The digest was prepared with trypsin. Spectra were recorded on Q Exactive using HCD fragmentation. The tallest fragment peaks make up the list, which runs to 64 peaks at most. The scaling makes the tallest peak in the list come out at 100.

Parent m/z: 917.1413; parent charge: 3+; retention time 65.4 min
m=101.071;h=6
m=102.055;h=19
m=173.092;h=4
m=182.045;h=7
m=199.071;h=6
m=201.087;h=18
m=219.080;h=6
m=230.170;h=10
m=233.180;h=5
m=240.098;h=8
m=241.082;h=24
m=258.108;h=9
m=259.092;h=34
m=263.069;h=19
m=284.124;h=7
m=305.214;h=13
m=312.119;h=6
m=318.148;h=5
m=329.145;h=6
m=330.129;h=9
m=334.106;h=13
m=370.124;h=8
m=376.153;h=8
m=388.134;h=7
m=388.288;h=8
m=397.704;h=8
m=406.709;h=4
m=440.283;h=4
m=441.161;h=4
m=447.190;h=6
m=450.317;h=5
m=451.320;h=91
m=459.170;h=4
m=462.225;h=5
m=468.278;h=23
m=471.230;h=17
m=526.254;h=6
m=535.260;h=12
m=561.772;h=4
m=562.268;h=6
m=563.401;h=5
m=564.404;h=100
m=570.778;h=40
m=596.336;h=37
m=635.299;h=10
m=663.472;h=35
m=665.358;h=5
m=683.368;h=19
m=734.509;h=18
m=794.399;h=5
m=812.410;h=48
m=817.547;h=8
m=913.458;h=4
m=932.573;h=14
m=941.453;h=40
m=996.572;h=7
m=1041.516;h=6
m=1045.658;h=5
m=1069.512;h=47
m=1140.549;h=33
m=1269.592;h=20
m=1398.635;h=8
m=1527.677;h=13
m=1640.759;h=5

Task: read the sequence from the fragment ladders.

The neutral mass of the precursor (m/z 917.1413, 3+) is 2748.402 Da.

y series (read from the C-terminus; start 19.018, water plus a proton):
y1 451.320: +432.302 = K(+304.21)
y2 564.404: +113.084 = L/I
y3 663.472: +99.068 = V
y4 734.509: +71.037 = A
y6 996.572: +262.063 = a gap, perhaps D + M(+15.99), or M + M
Taking the last y ion from MH+ leaves 1752.84 = a gap of unknown composition

Starting from a proton (1.007), the b series reads from the N-terminus:
b1 468.278: +467.271 = Y with the terminal +304.21
b2 596.336: +128.058 = Q
b3 683.368: +87.032 = S
b4 812.410: +129.042 = E
b5 941.453: +129.043 = E
b6 1069.512: +128.059 = Q
b7 1140.549: +71.037 = A
b8 1269.592: +129.043 = E
b9 1398.635: +129.043 = E
b10 1527.677: +129.042 = E
b11 1640.759: +113.082 = L/I

Across the two ladders, b 1640.759 to the complement of y 996.572: 113.09 = L/I

The steps fix [TMTpro]-YQSEEQAEEELL{262.063}AVLK[TMTpro], where a mass stands for residues that they leave open. Any L could be I.

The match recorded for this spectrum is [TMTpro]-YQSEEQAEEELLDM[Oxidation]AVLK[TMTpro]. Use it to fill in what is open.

Gap 262.063 -> DM[Oxidation] (262.062)
Total: 2748.402 Da calculated, 2748.402 Da from the precursor.

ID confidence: 99%
Marked peaks: y1 +K[TMTpro] 451.320, y2 +L 564.404, y3 +V 663.472, y4 +A 734.509, y6 +DM[Oxidation] 996.572, b1 +[TMTpro]-Y 468.278, b2 +Q 596.336, b3 +S 683.368, b4 +E 812.410, b5 +E 941.453, b6 +Q 1069.512, b7 +A 1140.549, b8 +E 1269.592, b9 +E 1398.635, b10 +E 1527.677, b11 +L 1640.759, y5-CH4SO 817.547, y6-CH4SO 932.573, y7-CH4SO 1045.658, b3-H2O 665.358, b4-H2O 794.399, a1 440.283, a5 913.458, a6 1041.516, internal AE-CO 173.092, internal AE 201.087, internal M[Oxidation]A 219.080, internal EQ-H2O 240.098, internal EE-H2O 241.082, internal EQ 258.108, internal EE 259.092, internal DM[Oxidation] 263.069, internal AEE-H2O 312.119, internal M[Oxidation]AV 318.148, internal EQA 329.145, internal AEE 330.129, internal DM[Oxidation]A 334.106, internal EEE-H2O 370.124, internal LDM[Oxidation] 376.153, internal EEE 388.134, internal LDM[Oxidation]A 447.190, internal AEEE 459.170, imm. Q 101.071, imm. E 102.055, tag ion 305.214